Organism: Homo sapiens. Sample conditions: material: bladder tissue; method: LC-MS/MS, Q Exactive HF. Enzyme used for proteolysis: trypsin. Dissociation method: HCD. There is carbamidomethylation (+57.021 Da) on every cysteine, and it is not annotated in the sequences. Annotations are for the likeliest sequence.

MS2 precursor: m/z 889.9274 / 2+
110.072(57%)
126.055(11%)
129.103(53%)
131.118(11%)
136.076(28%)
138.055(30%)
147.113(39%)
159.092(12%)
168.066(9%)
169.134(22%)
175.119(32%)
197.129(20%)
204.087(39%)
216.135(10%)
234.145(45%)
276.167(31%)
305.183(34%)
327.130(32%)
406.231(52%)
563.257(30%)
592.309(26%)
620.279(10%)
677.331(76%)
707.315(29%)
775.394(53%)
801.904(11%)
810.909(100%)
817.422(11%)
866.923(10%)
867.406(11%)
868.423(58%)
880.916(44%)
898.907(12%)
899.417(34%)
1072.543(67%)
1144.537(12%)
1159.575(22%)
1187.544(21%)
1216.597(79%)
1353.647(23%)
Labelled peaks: 147.113 = y1, 234.145 = y2, 305.183 = y3, 406.231 = y4, 592.309 = y5, 817.422 = y8, 1072.543 = y11, 1159.575 = y12, 1216.597 = y13, 1353.647 = y14, 677.331 = y14 2+, 775.394 = y16 2+, 810.909 = y17 2+, 327.130 = b3, 563.257 = b5, 620.279 = b6, 707.315 = b7, 1187.544 = b13, 129.103 = y1-H2O, 216.135 = y2-H2O, 801.904 = y17-H2O 2+, 880.916 = precursor-H2O 2+, 169.134 = PV-CO internal, 197.129 = PV internal, 110.072 = imm H, 159.092 = imm W
Assignment: [+43.0058]-DAPVHGSPTGPGAWTASK
Confidence: high, 99%
Modifications: carbamylation on the N-terminus
Elemental formula: C77H115N23O26
Calculated mass: 1777.8384 Da
Intensity explained: 75%
Cleavages seen: 13 of 17
Protein: Programmed cell death protein 2-like (PDCD2L, Q9BRP1)
Stretches of unproven order: P8-G10, P11-A13